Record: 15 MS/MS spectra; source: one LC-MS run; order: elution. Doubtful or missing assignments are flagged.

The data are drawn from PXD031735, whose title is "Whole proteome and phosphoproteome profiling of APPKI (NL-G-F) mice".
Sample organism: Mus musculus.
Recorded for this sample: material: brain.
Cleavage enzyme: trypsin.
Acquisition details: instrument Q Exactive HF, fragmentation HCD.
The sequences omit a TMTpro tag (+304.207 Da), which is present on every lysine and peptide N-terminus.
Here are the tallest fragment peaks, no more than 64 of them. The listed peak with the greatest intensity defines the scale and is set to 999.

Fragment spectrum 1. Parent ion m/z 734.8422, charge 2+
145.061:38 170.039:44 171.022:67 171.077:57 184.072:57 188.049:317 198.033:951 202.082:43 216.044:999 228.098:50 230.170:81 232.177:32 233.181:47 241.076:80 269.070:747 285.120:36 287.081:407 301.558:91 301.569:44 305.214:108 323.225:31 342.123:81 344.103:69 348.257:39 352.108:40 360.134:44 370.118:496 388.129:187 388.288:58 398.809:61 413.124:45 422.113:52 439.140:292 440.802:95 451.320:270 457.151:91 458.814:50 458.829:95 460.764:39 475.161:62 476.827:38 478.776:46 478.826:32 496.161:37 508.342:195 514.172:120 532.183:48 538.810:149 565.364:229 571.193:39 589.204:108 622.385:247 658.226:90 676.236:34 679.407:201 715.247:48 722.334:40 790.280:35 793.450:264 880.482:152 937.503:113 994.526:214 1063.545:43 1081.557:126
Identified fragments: no assignments
Likeliest peptide: unassigned

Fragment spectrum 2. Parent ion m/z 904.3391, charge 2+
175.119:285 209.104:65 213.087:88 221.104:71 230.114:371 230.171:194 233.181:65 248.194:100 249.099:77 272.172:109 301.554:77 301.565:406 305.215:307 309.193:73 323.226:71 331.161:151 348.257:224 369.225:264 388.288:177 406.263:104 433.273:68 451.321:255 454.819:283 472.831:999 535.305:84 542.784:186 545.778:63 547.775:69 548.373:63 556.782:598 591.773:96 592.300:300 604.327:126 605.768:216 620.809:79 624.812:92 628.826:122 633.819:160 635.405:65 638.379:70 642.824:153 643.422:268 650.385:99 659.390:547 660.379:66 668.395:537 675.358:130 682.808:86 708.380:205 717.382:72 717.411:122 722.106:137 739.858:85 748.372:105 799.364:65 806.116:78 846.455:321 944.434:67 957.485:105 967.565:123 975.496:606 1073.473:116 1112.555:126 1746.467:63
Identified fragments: no assignments
Likeliest peptide: not identified

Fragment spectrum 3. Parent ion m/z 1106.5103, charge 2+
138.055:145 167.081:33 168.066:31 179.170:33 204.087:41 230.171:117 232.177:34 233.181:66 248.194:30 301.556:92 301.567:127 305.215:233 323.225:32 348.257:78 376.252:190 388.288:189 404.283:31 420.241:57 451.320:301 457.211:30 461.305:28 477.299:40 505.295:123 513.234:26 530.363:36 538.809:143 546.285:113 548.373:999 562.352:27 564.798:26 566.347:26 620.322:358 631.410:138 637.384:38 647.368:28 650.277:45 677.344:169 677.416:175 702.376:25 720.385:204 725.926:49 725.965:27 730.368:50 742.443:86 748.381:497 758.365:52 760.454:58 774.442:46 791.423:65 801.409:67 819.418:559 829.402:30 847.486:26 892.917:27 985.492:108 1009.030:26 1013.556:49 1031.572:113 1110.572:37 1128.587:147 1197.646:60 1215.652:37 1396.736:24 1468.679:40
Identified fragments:
cleaved tag 305.215
a1 348.257
b1 376.252
y1 451.320
a2 477.299
b2 505.295
y2-H2O 530.363
y2 548.373
b3 620.322
y3-H3PO4 631.410
b4 677.344
a5 720.385
b5-H2O 730.368
b5 748.381
y4-H3PO4 760.454
a6 791.423
b6-H2O 801.409
b6 819.418
y5-H3PO4 847.486
b8-H3PO4 985.492
y7-H3PO4 1031.572
Likeliest peptide: AEDGAAPS(ph)PSSET(ph)PK
Probability: 0.98
Calculated mass: 2210.9995 Da; Share of listed intensity explained: 64%; Cleavages seen: 8 of 14; Residues the ladder does not order: P7-T13

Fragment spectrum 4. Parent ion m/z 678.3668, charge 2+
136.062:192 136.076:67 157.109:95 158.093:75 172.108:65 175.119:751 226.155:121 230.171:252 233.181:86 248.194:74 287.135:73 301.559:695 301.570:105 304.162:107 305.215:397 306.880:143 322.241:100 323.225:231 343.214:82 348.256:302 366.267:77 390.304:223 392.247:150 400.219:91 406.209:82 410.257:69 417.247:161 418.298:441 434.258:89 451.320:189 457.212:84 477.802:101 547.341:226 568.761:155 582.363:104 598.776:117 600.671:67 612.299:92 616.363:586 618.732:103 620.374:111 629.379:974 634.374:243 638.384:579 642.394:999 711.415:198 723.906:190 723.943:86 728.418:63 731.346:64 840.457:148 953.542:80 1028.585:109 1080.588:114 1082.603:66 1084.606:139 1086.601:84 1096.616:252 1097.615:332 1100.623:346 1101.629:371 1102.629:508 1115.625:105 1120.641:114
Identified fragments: no assignments
Likeliest peptide: unidentified

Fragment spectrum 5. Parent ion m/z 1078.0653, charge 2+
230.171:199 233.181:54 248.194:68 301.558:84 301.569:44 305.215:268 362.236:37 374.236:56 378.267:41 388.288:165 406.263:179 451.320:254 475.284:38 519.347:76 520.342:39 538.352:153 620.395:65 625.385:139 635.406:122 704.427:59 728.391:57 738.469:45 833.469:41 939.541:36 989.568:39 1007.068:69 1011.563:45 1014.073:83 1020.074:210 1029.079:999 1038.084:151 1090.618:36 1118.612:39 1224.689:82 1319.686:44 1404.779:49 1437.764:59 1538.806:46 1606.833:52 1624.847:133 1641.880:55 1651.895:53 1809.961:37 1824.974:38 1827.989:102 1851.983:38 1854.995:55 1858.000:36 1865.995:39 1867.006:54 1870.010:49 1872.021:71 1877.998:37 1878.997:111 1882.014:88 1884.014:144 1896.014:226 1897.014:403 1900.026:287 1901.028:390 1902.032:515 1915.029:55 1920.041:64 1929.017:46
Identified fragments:
cleaved tag 305.215
a1 378.267
b1 406.263
y1 451.320
b2 519.347
y2-H2O 520.342
y2 538.352
b3 620.395
y3 625.385
y4 738.469
b6-H3PO4 833.469
y6 939.541
b7-H3PO4 989.568
precursor-H3PO4++ 1029.079
b8-H3PO4 1118.612
y8 1224.689
b10-H3PO4 1319.686
y11-H3PO4 1437.764
y12-H3PO4 1538.806
b13-H3PO4 1606.833
y13-H3PO4 1651.895
Likeliest peptide: TLTS(ph)GSRESNISSK
Probability: 0.50
Close rivals: TLTSGS(ph)RESNISSK 0.45

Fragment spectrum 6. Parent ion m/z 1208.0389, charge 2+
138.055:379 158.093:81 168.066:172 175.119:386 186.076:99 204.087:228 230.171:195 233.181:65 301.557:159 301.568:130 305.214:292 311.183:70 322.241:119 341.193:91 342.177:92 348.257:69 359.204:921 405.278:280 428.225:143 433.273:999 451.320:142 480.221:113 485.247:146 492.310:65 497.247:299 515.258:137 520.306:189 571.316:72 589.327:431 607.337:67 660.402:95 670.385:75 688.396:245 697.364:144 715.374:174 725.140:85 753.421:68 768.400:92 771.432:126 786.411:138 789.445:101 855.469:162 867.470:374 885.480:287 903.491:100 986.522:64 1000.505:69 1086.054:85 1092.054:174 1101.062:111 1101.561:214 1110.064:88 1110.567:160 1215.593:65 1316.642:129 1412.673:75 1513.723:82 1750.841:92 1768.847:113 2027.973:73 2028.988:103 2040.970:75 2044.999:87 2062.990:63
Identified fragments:
y1-NH3 158.093
y1 175.119
cleaved tag 305.214
y3-H2O 341.193
y3-NH3 342.177
y3 359.204
a1 405.278
y4-H3PO4 428.225
b1 433.273
a2 492.310
y5-H3PO4 515.258
b2 520.306
b3-H2O 589.327
b3 607.337
b4-H2O 688.396
y7-H3PO4 715.374
y8-H3PO4 786.411
b5-H3PO4 789.445
y9-H3PO4 885.480
y10-H3PO4 1000.505
y12-H3PO4 1215.593
Likeliest peptide: QSSVT(ph)SQSQDVASLSS(ph)PSR
Probability: 0.45
Close rivals: QSSVTS(ph)QSQDVASLSS(ph)PSR 0.30; QSS(ph)VTSQSQDVASLSS(ph)PSR 0.20

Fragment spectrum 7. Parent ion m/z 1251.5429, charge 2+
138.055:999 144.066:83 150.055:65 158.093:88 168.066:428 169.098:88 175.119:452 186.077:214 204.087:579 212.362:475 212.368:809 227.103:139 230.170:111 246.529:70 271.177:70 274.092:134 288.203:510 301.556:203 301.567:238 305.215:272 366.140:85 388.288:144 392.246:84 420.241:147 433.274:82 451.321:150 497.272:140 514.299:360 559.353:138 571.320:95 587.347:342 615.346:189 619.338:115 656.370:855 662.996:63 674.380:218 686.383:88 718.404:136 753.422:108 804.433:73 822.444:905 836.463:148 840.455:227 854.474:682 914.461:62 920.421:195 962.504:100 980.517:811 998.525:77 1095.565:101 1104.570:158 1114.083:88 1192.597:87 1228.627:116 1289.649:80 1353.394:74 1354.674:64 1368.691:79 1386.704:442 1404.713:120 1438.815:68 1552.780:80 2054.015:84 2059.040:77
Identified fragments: no assignments
Likeliest peptide: none found

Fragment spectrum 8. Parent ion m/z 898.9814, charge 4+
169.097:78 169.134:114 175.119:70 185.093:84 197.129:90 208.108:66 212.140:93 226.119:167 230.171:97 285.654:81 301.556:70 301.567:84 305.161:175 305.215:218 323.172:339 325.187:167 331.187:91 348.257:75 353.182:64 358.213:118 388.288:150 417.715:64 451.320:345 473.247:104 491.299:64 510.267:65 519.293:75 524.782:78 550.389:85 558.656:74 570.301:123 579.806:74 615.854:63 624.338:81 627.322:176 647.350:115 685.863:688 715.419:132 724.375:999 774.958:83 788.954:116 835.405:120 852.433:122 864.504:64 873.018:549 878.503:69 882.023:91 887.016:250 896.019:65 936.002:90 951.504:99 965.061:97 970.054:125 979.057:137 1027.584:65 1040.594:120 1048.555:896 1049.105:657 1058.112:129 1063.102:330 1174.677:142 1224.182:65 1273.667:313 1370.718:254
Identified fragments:
int PA 169.097
int PV-CO 169.134
y1 175.119
int PS 185.093
int PV 197.129
int PQ 226.119
y6++ 285.654
y7-H2O++ 305.161
cleaved tag 305.215
int PPQ 323.172
int QPV 325.187
int PSPA 353.182
b4-H3PO4++ 358.213
y9-H2O++ 417.715
y5 473.247
int PPQPV 519.293
y11++ 524.782
y6 570.301
y12-H2O++ 579.806
b15+++ 624.338
y7 627.322
int PPQPVQ 647.350
y14++ 685.863
b4-H3PO4 715.419
y8 724.375
b13-H3PO4++ 788.954
y9-NH3 835.405
y9 852.433
b15-H3PO4++ 887.016
b15++ 936.002
y10 951.504
b17-H3PO4++ 979.057
b18-H3PO4++ 1027.584
y11 1048.555
b19-H3PO4++ 1063.102
b22-H3PO4++ 1224.182
y13 1273.667
y14 1370.718
Likeliest peptide: RANS(ph)VQAARPAPAPVPSPAPPQPVQPGPPGGSR
Probability: 0.90
Calculated mass: 3591.8748 Da; Share of listed intensity explained: 67%; Cleavages seen: 11 of 32; Residues the ladder does not order: R1-V15, P16-A19, P21-Q22, P29-S32

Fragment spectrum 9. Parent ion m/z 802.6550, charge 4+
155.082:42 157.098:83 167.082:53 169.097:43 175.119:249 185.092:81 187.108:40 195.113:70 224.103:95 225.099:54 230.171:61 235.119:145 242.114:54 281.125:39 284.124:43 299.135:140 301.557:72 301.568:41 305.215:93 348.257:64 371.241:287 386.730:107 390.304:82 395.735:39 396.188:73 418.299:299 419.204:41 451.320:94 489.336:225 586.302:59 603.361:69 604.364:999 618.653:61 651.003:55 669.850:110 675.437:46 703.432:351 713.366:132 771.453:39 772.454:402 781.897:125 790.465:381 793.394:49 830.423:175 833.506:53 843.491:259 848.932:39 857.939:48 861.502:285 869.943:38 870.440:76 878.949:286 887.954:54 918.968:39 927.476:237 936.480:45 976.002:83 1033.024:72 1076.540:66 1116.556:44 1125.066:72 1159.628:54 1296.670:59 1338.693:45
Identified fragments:
int GP 155.082
int PS-CO 157.098
int PS-H2O 167.082
int AP 169.097
y1 175.119
int PS 185.092
int VS 187.108
int PP 195.113
int PSG-H2O 224.103
int HS 225.099
int PH 235.119
int PSG 242.114
int PSGG 299.135
cleaved tag 305.215
y3 371.241
a1 390.304
int PSGGP 396.188
b1 418.299
int PPHS 419.204
b2 489.336
b3 604.364
y13-H3PO4++ 669.850
a4 675.437
b4 703.432
y14-H3PO4++ 713.366
b5-H2O 772.454
y15-H3PO4++ 781.897
b5 790.465
y16-H3PO4++ 830.423
a6 833.506
b6-H2O 843.491
b6 861.502
y17-H3PO4++ 878.949
y18-H3PO4++ 927.476
y19-H3PO4++ 976.002
y21-H3PO4++ 1033.024
y22-H3PO4++ 1076.540
y23-H3PO4++ 1125.066
b10 1159.628
y13-H3PO4 1338.693
Likeliest peptide: LADVSAPSGGPPPPHSPYSGPPSRGS(ph)PVR
Probability: 0.75
Close rivals: LADVSAPSGGPPPPHSPYSGPPS(ph)RGSPVR 0.15; LADVSAPSGGPPPPHSPYS(ph)GPPSRGSPVR 0.10

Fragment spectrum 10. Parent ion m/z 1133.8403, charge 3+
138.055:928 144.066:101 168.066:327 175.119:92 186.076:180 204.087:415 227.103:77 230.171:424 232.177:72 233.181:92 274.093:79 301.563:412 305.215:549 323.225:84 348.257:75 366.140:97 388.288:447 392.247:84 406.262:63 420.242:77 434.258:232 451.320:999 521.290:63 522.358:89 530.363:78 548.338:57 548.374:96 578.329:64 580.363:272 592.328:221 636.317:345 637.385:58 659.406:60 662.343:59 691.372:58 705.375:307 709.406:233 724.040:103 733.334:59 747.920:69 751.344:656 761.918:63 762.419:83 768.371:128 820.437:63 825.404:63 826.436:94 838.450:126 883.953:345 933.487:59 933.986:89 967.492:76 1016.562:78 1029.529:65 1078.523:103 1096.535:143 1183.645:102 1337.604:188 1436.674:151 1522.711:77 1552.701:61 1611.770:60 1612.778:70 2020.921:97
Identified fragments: no assignments
Likeliest peptide: unassigned

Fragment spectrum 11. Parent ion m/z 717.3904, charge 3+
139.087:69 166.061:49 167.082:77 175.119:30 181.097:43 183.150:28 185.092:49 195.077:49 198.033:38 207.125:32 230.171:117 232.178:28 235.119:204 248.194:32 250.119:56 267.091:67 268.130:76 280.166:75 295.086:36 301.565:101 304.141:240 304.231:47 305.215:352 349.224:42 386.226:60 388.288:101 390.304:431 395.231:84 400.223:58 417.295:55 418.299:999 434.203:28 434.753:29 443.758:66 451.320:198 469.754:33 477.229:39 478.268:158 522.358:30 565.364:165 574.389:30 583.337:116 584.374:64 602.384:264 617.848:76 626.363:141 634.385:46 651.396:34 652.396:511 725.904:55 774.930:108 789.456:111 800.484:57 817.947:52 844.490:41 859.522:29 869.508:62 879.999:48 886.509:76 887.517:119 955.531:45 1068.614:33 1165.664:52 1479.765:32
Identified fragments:
int PS-H2O 167.082
int PS 185.092
int PH-CO 207.125
int PH 235.119
cleaved tag 305.215
y4-H2O++ 386.226
a1 390.304
y4++ 395.231
b1 418.299
y5-H2O++ 434.753
y5++ 443.758
y1 451.320
y6-H3PO4++ 478.268
y2 565.364
a3 574.389
y8-H3PO4++ 583.337
b3-H2O 584.374
b3 602.384
y3-H2O 634.385
y3 652.396
y11-H3PO4++ 725.904
y4 789.456
b5 800.484
y13-H3PO4++ 817.947
a6 859.522
b6-H2O 869.508
y5 886.509
b6 887.517
y6-H3PO4 955.531
y7-H3PO4 1068.614
y8-H3PO4 1165.664
Likeliest peptide: LPSPTSPLS(ph)PHSNK
Probability: 0.99
Calculated mass: 2149.1430 Da; Share of listed intensity explained: 69%; Cleavages seen: 9 of 13; Residues the ladder does not order: P2-S3, P4-T5, P7-S9

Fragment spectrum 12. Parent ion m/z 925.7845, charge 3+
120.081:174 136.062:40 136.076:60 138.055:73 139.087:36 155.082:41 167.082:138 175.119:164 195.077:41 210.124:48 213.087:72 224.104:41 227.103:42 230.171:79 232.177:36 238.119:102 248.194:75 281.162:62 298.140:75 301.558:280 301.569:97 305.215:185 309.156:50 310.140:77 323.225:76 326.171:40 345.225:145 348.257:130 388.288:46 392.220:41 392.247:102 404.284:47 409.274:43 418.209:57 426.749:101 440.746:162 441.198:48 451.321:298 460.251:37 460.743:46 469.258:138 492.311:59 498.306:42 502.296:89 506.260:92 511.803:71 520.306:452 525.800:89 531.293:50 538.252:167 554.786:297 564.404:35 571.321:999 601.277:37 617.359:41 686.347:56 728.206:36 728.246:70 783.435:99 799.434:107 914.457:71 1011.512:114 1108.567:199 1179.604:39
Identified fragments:
int PG 155.082
y1 175.119
int PD 213.087
int PE 227.103
int PEA 298.140
cleaved tag 305.215
int PPD 310.140
int PDL 326.171
y3 345.225
b1 392.247
int PDLD 441.198
a2 492.311
b2-H2O 502.296
y9++ 506.260
b2 520.306
int PPDLD 538.252
y10++ 554.786
y5 571.321
b3 617.359
y6 686.347
b5-H3PO4 783.435
y7 799.434
y8 914.457
y9 1011.512
y10 1108.567
y11 1179.604
Likeliest peptide: SQPPS(ph)PGLIAS(ph)PAPPDLDPEAVR
Probability: 0.99
Calculated mass: 2774.3254 Da; Share of listed intensity explained: 56%; Cleavages seen: 12 of 22; Residues the ladder does not order: P4-P12, P19-E20, A21-V22

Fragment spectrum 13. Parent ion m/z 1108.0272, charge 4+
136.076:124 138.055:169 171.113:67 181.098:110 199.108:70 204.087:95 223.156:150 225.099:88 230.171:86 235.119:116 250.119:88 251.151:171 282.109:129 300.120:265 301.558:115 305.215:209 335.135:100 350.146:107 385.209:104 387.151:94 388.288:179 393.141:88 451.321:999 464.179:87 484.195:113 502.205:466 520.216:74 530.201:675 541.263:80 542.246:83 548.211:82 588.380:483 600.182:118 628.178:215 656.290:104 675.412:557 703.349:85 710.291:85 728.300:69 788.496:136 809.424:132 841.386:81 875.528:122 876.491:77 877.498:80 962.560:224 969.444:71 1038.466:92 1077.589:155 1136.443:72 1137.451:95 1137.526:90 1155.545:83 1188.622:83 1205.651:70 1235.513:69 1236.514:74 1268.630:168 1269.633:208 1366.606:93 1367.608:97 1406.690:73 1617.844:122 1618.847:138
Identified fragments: no assignments
Likeliest peptide: not identified

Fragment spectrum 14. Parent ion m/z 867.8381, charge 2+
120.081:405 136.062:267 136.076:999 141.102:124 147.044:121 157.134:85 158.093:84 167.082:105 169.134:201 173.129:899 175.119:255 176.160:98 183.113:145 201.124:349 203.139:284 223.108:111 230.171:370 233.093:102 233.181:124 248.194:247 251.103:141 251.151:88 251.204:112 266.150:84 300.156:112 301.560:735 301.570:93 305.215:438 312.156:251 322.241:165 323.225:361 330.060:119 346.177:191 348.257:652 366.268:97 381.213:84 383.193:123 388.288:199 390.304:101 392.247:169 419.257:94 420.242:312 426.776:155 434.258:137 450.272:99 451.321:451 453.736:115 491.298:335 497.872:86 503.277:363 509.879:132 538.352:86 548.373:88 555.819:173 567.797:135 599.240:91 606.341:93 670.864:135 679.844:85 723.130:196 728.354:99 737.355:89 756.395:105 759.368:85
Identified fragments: no assignments
Likeliest peptide: none found

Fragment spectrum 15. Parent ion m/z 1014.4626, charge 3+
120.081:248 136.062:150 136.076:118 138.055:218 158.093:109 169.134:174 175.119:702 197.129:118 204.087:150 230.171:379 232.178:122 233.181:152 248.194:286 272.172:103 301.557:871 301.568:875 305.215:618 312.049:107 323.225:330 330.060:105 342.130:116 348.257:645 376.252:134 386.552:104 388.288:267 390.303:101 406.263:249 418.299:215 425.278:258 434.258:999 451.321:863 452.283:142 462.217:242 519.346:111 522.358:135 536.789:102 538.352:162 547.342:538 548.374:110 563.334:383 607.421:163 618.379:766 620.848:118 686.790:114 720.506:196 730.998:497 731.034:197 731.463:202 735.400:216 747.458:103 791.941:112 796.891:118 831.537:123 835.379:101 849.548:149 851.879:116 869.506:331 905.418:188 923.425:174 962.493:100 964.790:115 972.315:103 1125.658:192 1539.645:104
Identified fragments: no assignments
Likeliest peptide: no reliable match